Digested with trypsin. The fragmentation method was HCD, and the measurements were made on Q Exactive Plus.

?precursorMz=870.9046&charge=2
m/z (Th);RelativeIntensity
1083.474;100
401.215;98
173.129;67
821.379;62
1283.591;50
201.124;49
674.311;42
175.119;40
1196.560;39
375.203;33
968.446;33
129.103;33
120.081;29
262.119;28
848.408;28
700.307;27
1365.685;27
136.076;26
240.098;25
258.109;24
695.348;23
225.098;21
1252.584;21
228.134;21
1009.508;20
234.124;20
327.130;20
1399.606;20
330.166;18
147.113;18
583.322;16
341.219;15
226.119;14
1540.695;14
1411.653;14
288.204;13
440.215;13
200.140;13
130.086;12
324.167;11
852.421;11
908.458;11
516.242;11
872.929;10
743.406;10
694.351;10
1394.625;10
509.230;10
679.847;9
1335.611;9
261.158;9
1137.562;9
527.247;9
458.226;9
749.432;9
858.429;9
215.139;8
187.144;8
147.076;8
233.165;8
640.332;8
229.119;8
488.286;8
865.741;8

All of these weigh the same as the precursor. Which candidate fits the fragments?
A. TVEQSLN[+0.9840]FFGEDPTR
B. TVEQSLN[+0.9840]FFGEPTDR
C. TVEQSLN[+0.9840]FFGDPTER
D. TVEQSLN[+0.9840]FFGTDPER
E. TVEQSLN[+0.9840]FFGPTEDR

TVEQSLN[+0.9840]FFGTDPER (D).

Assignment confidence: near certain, 99%
Annotated peaks: 175.119 [y1 +R]; 401.215 [y3 +PE]; 516.242 [y4 +D]; 674.311 [y6 +GT]; 821.379 [y7 +F]; 968.446 [y8 +F]; 1083.474 [y9 +N[+0.9840]]; 1196.560 [y10 +L]; 1283.591 [y11 +S]; 1411.653 [y12 +Q]; 1540.695 [y13 +E]; 201.124 [b2 +TV]; 330.166 [b3 +E]; 458.226 [b4 +Q]; 1394.625 [y12-NH3]; 440.215 [b4-H2O]; 527.247 [b5-H2O]; 640.332 [b6-H2O]; 173.129 [a2]; 229.119 [int. VE]; 240.098 [int. EQ-H2O]; 258.109 [int. EQ]; 120.081 [imm(F)]